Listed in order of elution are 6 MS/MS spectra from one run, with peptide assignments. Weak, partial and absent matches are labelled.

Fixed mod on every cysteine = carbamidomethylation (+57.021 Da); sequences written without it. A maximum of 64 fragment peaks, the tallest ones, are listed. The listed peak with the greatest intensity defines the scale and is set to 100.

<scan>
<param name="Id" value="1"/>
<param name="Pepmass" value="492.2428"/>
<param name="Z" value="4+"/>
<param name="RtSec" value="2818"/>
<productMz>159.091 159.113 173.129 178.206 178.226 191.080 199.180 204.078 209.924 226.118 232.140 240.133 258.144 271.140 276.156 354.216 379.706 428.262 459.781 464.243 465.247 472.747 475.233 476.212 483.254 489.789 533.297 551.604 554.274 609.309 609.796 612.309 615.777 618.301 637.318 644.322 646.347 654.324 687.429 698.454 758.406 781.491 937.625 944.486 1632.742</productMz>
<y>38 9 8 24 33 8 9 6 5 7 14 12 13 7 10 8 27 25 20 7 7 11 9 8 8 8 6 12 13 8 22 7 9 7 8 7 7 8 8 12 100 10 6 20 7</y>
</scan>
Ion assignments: 159.091 = immonium W | 226.118 = PQ internal | 240.133 = b_3-H2O | 258.144 = b_3 | 276.156 = y_2 | 354.216 = PQK internal | 379.706 = y_6²⁺ | 472.747 = y_7²⁺ | 483.254 = b_4-NH3 | 533.297 = y_4 | 554.274 = y_8²⁺ | 609.309 = y_9-H2O²⁺ | 609.796 = y_9-NH3²⁺ | 618.301 = y_9²⁺ | 644.322 = y_5-NH3 | 758.406 = y_6 | 944.486 = y_7
Peptide candidates:
1. GSLK[GG]CAQYWPQKEEK [very strong]
Mods: a diglycine remnant of ubiquitin on K4
Matched intensity: 52%
Species: Homo sapiens

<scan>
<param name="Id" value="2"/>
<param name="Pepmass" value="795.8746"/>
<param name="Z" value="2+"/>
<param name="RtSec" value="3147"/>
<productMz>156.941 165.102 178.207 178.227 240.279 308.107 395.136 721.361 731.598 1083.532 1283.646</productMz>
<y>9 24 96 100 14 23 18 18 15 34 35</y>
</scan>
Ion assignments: 308.107 = b_2 | 395.136 = b_3 | 721.361 = y_5 | 1083.532 = y_8 | 1283.646 = y_10
Peptide candidates:
1. FCSLSFQATK[GG]CK [moderate]
2. FCSLSFQATKCK[GG] [very weak]
Positional isomers that this scan does not fully resolve.
Species: Homo sapiens

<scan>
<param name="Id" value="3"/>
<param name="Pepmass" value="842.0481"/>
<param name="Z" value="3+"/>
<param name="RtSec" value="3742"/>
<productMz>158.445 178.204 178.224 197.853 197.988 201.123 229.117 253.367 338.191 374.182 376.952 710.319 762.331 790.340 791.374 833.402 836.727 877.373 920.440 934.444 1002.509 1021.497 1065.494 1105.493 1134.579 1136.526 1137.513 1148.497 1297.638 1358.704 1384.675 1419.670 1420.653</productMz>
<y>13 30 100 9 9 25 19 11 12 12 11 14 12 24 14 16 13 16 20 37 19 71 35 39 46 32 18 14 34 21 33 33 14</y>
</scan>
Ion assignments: 201.123 = a_2 | 229.117 = b_2 | 710.319 = y_11²⁺ | 833.402 = y_6 | 934.444 = y_7 | 1065.494 = y_8 | 1105.493 = b_10 | 1136.526 = y_9 | 1148.497 = y_19²⁺ | 1419.670 = y_11
Peptide candidates:
1. VESPGTYQQDPWAMTDEEK[GG]AK [strong]
Mods: a diglycine remnant of ubiquitin on K19
Matched intensity: 32%
Species: Homo sapiens

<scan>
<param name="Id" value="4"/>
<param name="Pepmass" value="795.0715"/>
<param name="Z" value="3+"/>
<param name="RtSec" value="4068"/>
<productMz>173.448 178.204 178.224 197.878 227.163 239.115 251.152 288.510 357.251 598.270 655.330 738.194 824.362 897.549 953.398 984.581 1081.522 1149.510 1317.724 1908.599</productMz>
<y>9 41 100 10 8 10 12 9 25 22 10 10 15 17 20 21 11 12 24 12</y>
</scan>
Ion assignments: 251.152 = b_2 | 357.251 = y_3 | 598.270 = b_5 | 824.362 = b_7 | 897.549 = y_7 | 953.398 = b_8 | 984.581 = y_8 | 1149.510 = b_10-H2O | 1317.724 = y_11
Peptide candidates:
1. HIMSEPEEITTMSGQK[GG]LPLK [strong]
Mods: a diglycine remnant of ubiquitin on K16
Matched intensity: 42%
Species: Homo sapiens

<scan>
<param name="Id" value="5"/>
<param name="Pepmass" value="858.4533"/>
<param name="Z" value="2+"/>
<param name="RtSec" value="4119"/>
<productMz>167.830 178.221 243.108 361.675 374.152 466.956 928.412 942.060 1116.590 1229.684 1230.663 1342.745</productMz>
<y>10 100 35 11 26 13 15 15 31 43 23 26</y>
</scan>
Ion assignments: 243.108 = b_2 | 374.152 = b_3 | 1116.590 = y_8 | 1229.684 = y_9 | 1342.745 = y_10
Peptide candidates:
1. NQMLIEEEVQK[GG]LK [moderate]
2. NQMLIEEEVQKLK[GG] [very weak]
Positional isomers that this scan does not fully resolve.
Species: Homo sapiens

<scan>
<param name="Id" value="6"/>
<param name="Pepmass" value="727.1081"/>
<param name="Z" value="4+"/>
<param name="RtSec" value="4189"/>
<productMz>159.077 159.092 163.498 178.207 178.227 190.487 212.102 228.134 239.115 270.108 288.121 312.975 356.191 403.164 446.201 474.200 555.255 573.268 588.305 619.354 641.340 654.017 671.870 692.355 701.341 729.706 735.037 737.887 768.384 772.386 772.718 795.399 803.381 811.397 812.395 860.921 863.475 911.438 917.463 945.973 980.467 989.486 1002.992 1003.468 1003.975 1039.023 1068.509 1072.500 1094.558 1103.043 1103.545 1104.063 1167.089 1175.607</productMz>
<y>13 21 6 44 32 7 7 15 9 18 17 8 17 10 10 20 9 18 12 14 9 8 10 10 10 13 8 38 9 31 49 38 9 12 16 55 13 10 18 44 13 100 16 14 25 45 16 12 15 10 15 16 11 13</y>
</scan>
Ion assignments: 159.077 = b_2 | 159.092 = immonium W | 228.134 = VQ internal | 270.108 = b_3-H2O | 288.121 = b_3 | 356.191 = VQQ internal | 403.164 = SEW internal | 446.201 = a_4 | 474.200 = b_4 | 555.255 = b_5-H2O | 573.268 = b_5 | 588.305 = y_13²⁺ | 737.887 = y_15²⁺ | 795.399 = y_16²⁺ | 860.921 = y_17²⁺ | 917.463 = y_18²⁺ | 945.973 = y_19²⁺ | 989.486 = y_20²⁺ | 1039.023 = y_21²⁺ | 1072.500 = b_10 | 1103.043 = y_22²⁺ | 1103.545 = y_22²⁺+i | 1167.089 = y_23²⁺ | 1175.607 = y_13
Peptide candidates:
1. ASEWVQQVSGLMDGK[GG]GGGKDVSAQATGK [strong]
Mods: a diglycine remnant of ubiquitin on K15
Matched intensity: 56%
Species: Homo sapiens

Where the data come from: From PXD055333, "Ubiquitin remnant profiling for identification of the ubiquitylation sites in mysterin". Origin (species): Homo sapiens. Experimental condition: strain: HEK293T; material: cells; genotype: mysterin RZ finger mutant (H4509A) overexpression; extract: K-ε-GG ubiquitin remnant peptide enrichment. The protein sample was treated with trypsin for digestion. Tandem mass spectra were obtained on Orbitrap Fusion Lumos by means of HCD fragmentation.